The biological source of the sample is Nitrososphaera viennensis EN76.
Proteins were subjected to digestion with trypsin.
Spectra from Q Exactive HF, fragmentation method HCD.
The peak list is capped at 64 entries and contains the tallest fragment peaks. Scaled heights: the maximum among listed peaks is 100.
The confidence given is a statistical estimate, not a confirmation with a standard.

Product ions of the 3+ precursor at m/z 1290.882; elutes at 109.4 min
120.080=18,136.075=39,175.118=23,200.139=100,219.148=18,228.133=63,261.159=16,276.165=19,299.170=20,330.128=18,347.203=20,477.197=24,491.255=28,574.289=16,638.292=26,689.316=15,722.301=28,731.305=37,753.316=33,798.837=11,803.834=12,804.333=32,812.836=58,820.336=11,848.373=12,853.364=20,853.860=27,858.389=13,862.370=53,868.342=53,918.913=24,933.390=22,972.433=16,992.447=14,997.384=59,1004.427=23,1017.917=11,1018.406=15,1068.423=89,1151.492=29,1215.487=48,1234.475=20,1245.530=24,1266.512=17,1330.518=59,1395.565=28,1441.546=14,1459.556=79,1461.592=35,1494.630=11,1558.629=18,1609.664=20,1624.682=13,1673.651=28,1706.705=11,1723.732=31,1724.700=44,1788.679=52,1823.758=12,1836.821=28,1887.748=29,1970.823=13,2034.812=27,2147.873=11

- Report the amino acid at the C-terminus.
  It is arginine (R).

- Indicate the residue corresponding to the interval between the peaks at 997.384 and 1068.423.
  The distance between the peaks is 71.039, which fits the residue mass of alanine (A), 71.037.

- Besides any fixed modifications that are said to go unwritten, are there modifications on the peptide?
  Yes, the peptide is modified: oxidation on M30.

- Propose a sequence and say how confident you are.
    NIADSKNDNGTDSEYVIFVDDVEDFAEDDM(ox)GSATR	near certain

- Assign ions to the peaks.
  120.08 is immonium F | 136.08 is immonium Y | 175.12 is y1 | 200.14 is a2 | 228.13 is b2 | 261.16 is internal IF | 276.17 is y2 | 299.17 is b3 | 330.13 is internal VDD | 347.20 is y3 | 477.20 is internal FVDD | 491.26 is y5 | 574.29 is y6-CH4SO | 638.29 is y6 | 689.32 is y7-CH4SO | 722.30 is b14-H2O++ | 731.31 is b14++ | 753.32 is y7 | 803.83 is b15-H2O++ | 812.84 is b15++ | 853.36 is b16-H2O++ | 853.86 is b16-NH3++ | 858.39 is b8 | 862.37 is b16++ | 868.34 is y8 | 918.91 is b17++ | 933.39 is y9-CH4SO | 972.43 is b9 | 992.45 is b18++ | 997.38 is y9 | 1004.43 is y10-CH4SO | 1017.92 is y18++ | 1068.42 is y10 | 1151.49 is y11-CH4SO | 1215.49 is y11 | 1245.53 is b12 | 1266.51 is y12-CH4SO | 1330.52 is y12 | 1395.57 is y13-CH4SO | 1441.55 is y13-H2O | 1459.56 is y13 | 1461.59 is b14 | 1494.63 is y14-CH4SO | 1558.63 is y14 | 1609.66 is y15-CH4SO | 1673.65 is y15 | 1706.71 is b16-NH3 | 1723.73 is b16 | 1788.68 is y16 | 1823.76 is y17-CH4SO | 1836.82 is b17 | 1887.75 is y17 | 1970.82 is y18-CH4SO | 2034.81 is y18